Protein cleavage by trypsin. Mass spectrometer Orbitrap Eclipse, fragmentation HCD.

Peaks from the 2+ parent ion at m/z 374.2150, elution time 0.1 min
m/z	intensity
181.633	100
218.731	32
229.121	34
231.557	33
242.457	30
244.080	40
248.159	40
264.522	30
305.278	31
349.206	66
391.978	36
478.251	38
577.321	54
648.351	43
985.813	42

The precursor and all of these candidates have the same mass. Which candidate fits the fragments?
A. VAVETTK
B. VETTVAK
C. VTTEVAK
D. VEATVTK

Candidate A: VAVETTK.

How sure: 0.99
Ions assigned:
ion	m/z
y2	248.159
y3	349.206
y4	478.251
y5	577.321
y6	648.351